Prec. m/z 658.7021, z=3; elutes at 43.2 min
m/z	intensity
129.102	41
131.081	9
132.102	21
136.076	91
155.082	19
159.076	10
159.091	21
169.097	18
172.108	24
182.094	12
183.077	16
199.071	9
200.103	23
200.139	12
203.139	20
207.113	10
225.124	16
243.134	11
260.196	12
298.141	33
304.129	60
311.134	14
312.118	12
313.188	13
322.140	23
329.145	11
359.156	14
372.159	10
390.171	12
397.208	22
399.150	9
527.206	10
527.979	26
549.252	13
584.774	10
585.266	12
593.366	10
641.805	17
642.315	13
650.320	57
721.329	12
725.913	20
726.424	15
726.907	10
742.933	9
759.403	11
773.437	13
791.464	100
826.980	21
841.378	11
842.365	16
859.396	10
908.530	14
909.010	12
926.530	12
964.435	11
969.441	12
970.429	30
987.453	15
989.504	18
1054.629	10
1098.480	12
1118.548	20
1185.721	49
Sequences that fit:
#1 GTYAPAEVPKSKALEATKL 90%
PTMs: none | Calculated mass: 1973.0833 Da | Precursor error: +0.6 ppm | Bond coverage: 7 of 18 | Protein: Aldo-keto reductase family 1 member C1 (AKR1C1, Q04828) | Precursor neutral mass: 1973.084 Da | Order not shown by the fragments: G1-T2, A6-V8, P9-T17
What each peak is: a2 (131.081), y1 (132.102), immonium Y (136.076), b2 (159.076), y2 (260.196), int(PAE) (298.141), b3-H2O (304.129), int(PKS) (313.188), b3 (322.140), int(PAEV) (397.208), y11^2 (593.366), y14^2 (742.933), y15^2 (791.464), y16^2 (826.980), y17^2 (908.530), y11 (1185.721)
Probably mixed in: QAESEKWQQAL, 2+, precursor 659.33. Ions: b2 (200.103), y2 (203.139), b3 (329.145), b7 (859.396), b8 (987.453), y8 (989.504), y9 (1118.548)

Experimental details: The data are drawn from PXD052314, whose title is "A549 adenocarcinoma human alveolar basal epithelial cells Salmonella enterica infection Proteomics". The study covers Escherichia coli and Homo sapiens. Experimental condition: strain: A549; material: cells. These peptides were analyzed without prior protease digestion. The instrument in this experiment was Orbitrap Exploris 480; ions were fragmented by HCD.